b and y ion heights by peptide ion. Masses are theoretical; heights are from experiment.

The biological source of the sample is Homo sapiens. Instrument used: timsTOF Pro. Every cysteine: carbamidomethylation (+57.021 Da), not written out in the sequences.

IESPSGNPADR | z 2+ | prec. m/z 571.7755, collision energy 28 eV
(243.134; 437) <b2>
(571.272; 999) <b6>
(572.279; 559) <y5>
(968.432; 268) <b10>
(1029.460; 165) <y10>

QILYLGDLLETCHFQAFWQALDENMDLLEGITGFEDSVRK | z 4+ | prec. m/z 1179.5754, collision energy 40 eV
(242.150; 827) <b2>
(355.234; 757) <b3>
(518.297; 250) <b4>
(631.381; 609) <b5>
(733.384; 679) <y6>
(937.474; 187) <y8>
(951.975; 601) <b16++>
(962.478; 999) <y17++>
(1026.999; 796) <y18++>
(1029.598; 554) <b9>
(1084.512; 671) <y19++>
(1118.548; 578) <b18++>
(1141.054; 546) <y20++>
(1176.573; 960) <y21++>
(1182.578; 328) <b19++>
(1240.602; 944) <y22++>
(1333.642; 788) <y23++>

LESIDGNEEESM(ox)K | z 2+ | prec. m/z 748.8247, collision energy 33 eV
(243.134; 782) <b2>
(294.148; 717) <y2>
(330.166; 268) <b3>
(381.180; 739) <y3>
(443.250; 999) <b4>
(558.277; 840) <b5>
(615.298; 528) <b6>
(639.265; 861) <y5>
(858.384; 528) <b8>
(882.351; 572) <y7>
(939.372; 80) <y8>
(987.427; 536) <b9>
(1054.399; 376) <y9>
(1167.483; 782) <y10>
(1254.515; 709) <y11>

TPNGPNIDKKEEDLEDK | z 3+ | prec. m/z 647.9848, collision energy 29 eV
(262.140; 673) <y2>
(313.151; 402) <b3>
(370.172; 410) <b4>
(503.240; 505) <y8++>
(504.266; 334) <y4>
(533.288; 525) <b10++>
(567.288; 999) <y9++>
(581.268; 486) <b6>
(619.293; 251) <y5>
(719.844; 366) <b13++>
(748.336; 207) <y6>
(776.386; 354) <b14++>
(786.891; 450) <y13++>
(809.379; 704) <b8>
(815.402; 398) <y14++>
(840.907; 243) <b15++>
(872.423; 255) <y15++>
(877.379; 167) <y7>
(898.421; 275) <b16++>
(920.950; 494) <y16++>
(1005.474; 103) <y8>
(1133.568; 247) <y9>
(1475.722; 215) <y12>